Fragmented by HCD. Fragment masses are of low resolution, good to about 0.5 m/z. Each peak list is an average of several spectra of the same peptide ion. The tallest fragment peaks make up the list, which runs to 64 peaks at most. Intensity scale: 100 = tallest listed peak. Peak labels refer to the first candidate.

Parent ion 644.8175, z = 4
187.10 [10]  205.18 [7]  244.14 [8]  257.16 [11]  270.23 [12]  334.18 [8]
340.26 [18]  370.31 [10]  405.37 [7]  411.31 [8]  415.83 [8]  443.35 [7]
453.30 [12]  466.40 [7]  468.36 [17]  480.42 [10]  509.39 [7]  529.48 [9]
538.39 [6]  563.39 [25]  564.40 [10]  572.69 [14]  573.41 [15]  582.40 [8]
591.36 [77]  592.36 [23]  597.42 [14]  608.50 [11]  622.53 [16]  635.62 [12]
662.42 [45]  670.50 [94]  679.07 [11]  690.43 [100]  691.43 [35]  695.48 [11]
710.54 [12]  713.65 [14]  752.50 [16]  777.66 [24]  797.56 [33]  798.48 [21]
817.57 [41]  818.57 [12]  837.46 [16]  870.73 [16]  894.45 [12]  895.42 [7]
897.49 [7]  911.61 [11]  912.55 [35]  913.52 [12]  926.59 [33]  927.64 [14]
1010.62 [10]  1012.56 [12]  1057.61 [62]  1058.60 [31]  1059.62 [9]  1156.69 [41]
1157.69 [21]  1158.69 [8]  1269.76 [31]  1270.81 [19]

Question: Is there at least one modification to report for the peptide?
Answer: Yes - oxidation on M7.

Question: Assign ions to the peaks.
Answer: y(4) at 468.36 | y(5) +E at 597.42 | y(6) +L at 710.54 | y(7) +S at 797.56 | y(8) +E at 926.59 | y(9) +M at 1057.61 | y(9)++ at 529.48 | y(10) +V at 1156.69 | y(11) +L at 1269.76 | y(11)++ at 635.62 | y(13)++ +GV at 713.65 | y(15)++ +GA at 777.66 | y(17)++ +GE at 870.73 | b(5) at 591.36 | b(6) +V at 690.43 | b(7) +M[+15.9949] at 837.46 | b(8) +G at 894.45 | b(3)-NH3 at 370.31 | b(5)-H2O at 573.41 | a(2) at 244.14 | a(5) at 563.39 | a(6) or y(19)+++ at 662.42 | b(5) M+1 at 592.36 | b(6) M+1 at 691.43 | y(7) M+1 at 798.48 | b(8) M+1 at 895.42 | y(8) M+1 at 927.64 | y(9) M+1 at 1058.60 | y(10) M+1 at 1157.69 | y(11) M+1 at 1270.81

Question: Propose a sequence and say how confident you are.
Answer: {"DRDGFVM[+15.9949]GEGAGVLVMESLEHAIK": "confident"}

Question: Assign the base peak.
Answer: m/z 690.43 is b(6): the first 6 residues (DRDGFV), charge 1+.

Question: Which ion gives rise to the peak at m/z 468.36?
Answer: m/z 468.36 is y(4): the last 4 residues (HAIK), charge 1+.

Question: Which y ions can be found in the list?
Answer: y4, y5, y6, y7, y8, y9, y10, y11, y13, y15 and y17.